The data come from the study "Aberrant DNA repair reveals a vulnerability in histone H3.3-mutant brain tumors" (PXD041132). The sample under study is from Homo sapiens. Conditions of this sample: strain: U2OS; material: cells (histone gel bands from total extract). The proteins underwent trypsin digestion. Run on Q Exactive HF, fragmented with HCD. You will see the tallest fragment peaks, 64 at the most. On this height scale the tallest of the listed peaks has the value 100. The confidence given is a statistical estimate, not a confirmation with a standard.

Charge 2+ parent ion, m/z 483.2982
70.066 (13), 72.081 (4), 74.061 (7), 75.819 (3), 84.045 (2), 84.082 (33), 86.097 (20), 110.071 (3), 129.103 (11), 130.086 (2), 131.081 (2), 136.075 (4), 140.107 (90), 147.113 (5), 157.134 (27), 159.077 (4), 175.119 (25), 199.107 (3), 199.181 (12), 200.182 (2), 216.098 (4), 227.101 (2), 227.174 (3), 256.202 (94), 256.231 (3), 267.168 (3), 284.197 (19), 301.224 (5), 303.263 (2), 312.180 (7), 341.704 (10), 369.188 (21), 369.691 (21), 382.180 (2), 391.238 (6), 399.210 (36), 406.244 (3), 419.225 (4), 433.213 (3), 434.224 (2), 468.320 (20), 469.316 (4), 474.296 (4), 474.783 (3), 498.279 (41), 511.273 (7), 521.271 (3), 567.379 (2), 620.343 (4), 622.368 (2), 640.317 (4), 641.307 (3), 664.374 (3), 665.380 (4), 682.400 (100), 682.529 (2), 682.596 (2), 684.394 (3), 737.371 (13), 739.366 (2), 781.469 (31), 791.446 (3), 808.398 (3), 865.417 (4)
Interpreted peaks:
175.119,y1+ +R
312.180,y2+ +H
399.210,y3+ +S
498.279,y4+ +V
682.400,y5+ +K(+56.03)
341.704,y5++
781.469,y6+ +V
391.238,y6++
284.197,b2+ +K(+56.03)V
468.320,b3+ +K(+56.03)
382.180,y3-NH3+
665.380,y5-NH3+
267.168,b2-NH3+
157.134,a1+
256.202,a2+
474.296,prec-H2O++
474.783,prec-NH3++
72.081,imm V
110.071,imm H
Proposed sequence: K(+56.03)VK(+56.03)VSHR
Assignment confidence: probable, 90%
PTMs: propionylation on K1 and propionylation on K3
Monoisotopic mass: 964.5818 Da
Precursor mass error: +0.0 ppm
Intensity explained: 56%
Bond coverage: 6 of 6
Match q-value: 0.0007
Protein match: Regulator of chromosome condensation (RCC1, P18754)
Residues: 22-28
Species: Homo sapiens